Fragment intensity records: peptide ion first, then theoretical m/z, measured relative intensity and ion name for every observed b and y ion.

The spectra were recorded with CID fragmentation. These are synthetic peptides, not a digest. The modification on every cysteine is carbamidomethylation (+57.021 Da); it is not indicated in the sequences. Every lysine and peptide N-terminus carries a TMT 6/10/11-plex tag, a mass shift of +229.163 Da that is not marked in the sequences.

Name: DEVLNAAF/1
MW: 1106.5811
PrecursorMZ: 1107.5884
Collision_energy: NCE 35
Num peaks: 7
345.197 60 b1+
474.240 190 b2+
573.308 260 b3+
686.392 300 b4+
800.435 500 b5+
871.472 889 b6+
942.509 999 b7+

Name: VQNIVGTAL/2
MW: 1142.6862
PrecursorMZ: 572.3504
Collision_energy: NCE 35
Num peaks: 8
203.139 384 y2+
361.208 307 y4+
457.297 692 b2+
460.277 384 y5+
684.424 538 b4+
783.493 769 b5+
840.514 231 b6+
941.562 999 b7+

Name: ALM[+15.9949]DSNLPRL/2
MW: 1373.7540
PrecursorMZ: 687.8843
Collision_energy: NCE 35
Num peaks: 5
612.383 571 y5+
622.337 285 b9++
676.354 571 b4+
699.415 999 y6+
990.513 143 b7+

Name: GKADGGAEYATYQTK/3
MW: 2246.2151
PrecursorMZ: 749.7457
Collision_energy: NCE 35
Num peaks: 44
287.192 20 b1+
303.195 10 y3++
322.728 20 b2++
358.247 61 b3++
376.276 323 y1+
415.760 999 b4++
435.250 10 y5++
444.271 30 b5++
470.769 30 y6++
472.782 40 b6++
477.323 323 y2+
508.300 91 b7++
552.300 40 y7++
572.822 444 b8++
605.382 353 y3+
616.822 81 y8++
644.450 50 b2+
652.340 40 y9++
654.353 605 b9++
680.851 61 y10++
689.872 787 b10++
709.362 111 y11++
715.487 151 b3+
740.396 818 b11++
768.445 252 y4+
802.394 20 y13++
821.927 303 b12++
830.514 141 b4+
869.493 282 y5+
885.957 182 b13++
887.535 111 b5+
936.481 232 b14++
940.530 161 y6+
944.557 91 b6+
981.023 40 y14++
1015.594 50 b7+
1103.593 81 y7+
1144.636 40 b8+
1232.636 30 y8+
1303.673 20 y9+
1307.700 30 b9+
1378.737 20 b10+
1417.716 182 y11+
1479.784 10 b11+

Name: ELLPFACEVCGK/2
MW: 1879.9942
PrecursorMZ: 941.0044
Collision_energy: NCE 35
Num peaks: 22
359.213 539 b1+
376.276 90 y1+
433.297 100 y2+
472.297 789 b2+
585.381 999 b3+
593.328 260 y3+
648.818 30 y9++
682.434 40 b4+
692.396 150 y4+
705.360 50 y10++
821.439 60 y5+
829.502 90 b5+
900.539 100 b6+
981.469 120 y6+
1052.507 100 y7+
1060.570 40 b7+
1189.612 60 b8+
1199.575 50 y8+
1288.681 50 b9+
1296.628 749 y9+
1409.712 50 y10+
1522.796 40 y11+

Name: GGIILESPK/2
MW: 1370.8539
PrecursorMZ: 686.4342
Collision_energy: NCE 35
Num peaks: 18
287.192 60 b1+
344.213 170 b2+
345.205 60 y4++
376.276 430 y1+
457.297 649 b3+
458.289 400 y6++
473.328 999 y2+
543.342 120 y8++
560.361 749 y3+
570.381 929 b4+
689.403 10 y4+
802.487 370 y5+
812.508 569 b6+
899.540 260 b7+
915.571 210 y6+
996.593 20 b8+
1028.655 10 y7+
1085.677 20 y8+

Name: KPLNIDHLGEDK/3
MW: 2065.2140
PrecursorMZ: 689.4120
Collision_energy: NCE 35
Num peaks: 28
376.276 230 y1+
395.729 20 y5++
456.308 70 b4++
464.258 70 y6++
491.303 70 y2+
512.850 100 b5++
521.772 70 y7++
570.363 999 b6++
578.314 10 y8++
587.428 150 b1+
620.345 50 y3+
638.893 709 b7++
677.367 549 y4+
684.481 20 b2+
691.878 10 y10++
723.945 80 b9++
740.404 80 y11++
788.467 90 b10++
790.451 230 y5+
797.565 20 b3+
845.980 250 b11++
911.608 30 b4+
927.510 230 y6+
1024.692 30 b5+
1042.537 40 y7+
1139.719 80 b6+
1276.778 10 b7+
1479.800 10 y11+

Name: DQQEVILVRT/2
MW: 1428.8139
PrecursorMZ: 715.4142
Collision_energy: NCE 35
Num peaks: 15
276.167 37 y2+
345.197 444 b1+
375.235 37 y3+
473.256 185 b2+
488.319 185 y4+
601.314 370 b3+
655.885 925 b9++
700.472 481 y6+
730.357 666 b4+
829.425 999 b5+
942.509 814 b6+
957.573 185 y8+
1055.593 444 b7+
1085.631 481 y9+
1154.662 222 b8+

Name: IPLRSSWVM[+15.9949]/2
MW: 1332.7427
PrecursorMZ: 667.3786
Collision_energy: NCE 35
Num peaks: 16
265.122 30 y2+
343.254 589 b1+
355.250 30 b4++
398.766 30 b5++
440.307 10 b2+
442.282 30 b6++
451.201 20 y3+
535.321 150 b7++
553.391 20 b3+
584.856 350 b8++
625.265 20 y5+
709.492 20 b4+
883.556 20 b6+
991.503 999 y8+
1069.636 50 b7+
1168.704 70 b8+